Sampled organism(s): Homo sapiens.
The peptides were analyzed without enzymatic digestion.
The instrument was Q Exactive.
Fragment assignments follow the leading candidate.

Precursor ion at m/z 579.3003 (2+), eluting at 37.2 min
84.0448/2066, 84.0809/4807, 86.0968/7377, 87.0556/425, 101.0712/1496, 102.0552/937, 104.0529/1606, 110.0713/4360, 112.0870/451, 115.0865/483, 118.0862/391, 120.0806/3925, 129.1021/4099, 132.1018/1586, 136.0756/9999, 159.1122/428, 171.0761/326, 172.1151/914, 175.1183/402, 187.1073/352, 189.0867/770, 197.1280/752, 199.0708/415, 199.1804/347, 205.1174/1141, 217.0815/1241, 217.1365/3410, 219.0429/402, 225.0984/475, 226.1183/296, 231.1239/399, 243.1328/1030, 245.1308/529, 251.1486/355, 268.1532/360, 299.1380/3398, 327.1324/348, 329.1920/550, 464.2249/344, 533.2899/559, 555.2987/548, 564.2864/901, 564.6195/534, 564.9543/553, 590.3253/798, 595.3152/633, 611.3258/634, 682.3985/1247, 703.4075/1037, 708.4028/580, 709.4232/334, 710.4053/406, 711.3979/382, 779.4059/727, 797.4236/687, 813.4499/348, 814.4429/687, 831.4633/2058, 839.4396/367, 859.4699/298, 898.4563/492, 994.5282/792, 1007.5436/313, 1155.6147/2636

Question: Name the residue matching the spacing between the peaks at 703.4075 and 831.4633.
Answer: The spacing of 128.0558 matches glutamine (Q), whose residue mass is 128.0586.

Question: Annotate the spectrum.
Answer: 132.1018 [y1] | 590.3253 [y5] | 703.4075 [y6] | 831.4633 [y7] | 994.5282 [y8] | 327.1324 [b2] | 243.1328 [y2-NH3] | 813.4499 [y7-H2O] | 814.4429 [y7-NH3] | 299.1380 [a2] | 84.0448 [immonium Q-NH3] | 86.0968 [immonium L/I] | 101.0712 [immonium Q] | 112.0870 [immonium R-NH3] | 136.0756 [immonium Y]

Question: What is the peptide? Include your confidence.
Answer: YYQIRSSQL - 0.99